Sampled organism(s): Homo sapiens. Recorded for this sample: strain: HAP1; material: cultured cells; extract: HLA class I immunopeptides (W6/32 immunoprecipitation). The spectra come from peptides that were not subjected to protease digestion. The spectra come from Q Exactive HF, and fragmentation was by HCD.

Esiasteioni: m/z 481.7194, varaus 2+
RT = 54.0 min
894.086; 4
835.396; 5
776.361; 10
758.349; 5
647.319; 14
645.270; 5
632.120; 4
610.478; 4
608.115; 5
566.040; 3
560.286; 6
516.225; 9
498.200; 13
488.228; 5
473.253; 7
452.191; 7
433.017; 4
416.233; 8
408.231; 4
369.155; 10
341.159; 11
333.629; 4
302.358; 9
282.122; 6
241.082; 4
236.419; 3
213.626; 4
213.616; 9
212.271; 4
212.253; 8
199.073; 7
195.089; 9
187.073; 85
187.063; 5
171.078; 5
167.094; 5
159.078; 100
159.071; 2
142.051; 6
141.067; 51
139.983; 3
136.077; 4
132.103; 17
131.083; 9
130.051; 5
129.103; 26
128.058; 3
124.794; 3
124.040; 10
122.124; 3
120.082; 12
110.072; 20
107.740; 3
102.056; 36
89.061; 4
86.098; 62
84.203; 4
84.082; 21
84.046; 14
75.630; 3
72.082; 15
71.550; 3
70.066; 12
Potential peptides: {"GEESSGHFL": "near certain, 99%"}
PTMs: none | Error: +10.5 ppm | Intensity explained: 56% | Bond coverage: 6 of 8 | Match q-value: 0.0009 | Taxon: Homo sapiens | Measured neutral mass: 961.424 Da | Order not fixed by the main ion series: G1-E2, H7-F8
Ions assigned:
  84.05 E-H2O immonium
  86.10 L/I immonium
  102.06 E immonium
  110.07 H immonium
  120.08 F immonium
  132.10 y1
  159.08 a2
  167.09 int(GH-CO)
  187.07 b2
  195.09 int(GH)
  282.12 int(SGH)
  333.63 b7-H2O 2+
  369.16 int(SSGH)
  416.23 y3
  473.25 y4
  560.29 y5
  647.32 y6
  758.35 y7-H2O
  776.36 y7